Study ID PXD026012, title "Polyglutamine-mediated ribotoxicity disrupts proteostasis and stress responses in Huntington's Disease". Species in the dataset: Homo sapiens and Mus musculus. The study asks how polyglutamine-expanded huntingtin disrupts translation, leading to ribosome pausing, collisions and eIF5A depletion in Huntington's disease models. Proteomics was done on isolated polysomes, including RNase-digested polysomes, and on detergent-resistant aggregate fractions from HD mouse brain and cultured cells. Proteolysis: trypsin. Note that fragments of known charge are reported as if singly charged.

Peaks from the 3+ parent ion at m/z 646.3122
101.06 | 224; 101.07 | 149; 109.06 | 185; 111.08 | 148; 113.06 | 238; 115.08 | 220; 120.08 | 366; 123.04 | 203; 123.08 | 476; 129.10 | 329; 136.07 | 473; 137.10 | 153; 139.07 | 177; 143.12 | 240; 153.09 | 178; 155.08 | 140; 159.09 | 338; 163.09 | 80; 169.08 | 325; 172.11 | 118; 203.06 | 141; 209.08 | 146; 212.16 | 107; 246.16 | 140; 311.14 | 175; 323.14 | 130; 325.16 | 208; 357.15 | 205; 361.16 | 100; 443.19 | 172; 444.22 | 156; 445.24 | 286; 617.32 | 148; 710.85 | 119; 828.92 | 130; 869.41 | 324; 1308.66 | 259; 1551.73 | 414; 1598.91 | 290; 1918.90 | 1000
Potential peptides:
#1 QAWDQMMSTLKELEAR [0.90]
Modified residues: none; Chemical formula: C82H133N23O27S2; Calculated mass: 1935.9183 Da; Error: -1.8 ppm; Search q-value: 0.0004; Neutral mass: 1935.915 Da
Fragment ions:
101.07	a1+
159.09	W immonium
172.11	a2+
246.16	y2+
617.32	y5+
869.41	y14++
1308.66	y11+
1551.73	y13+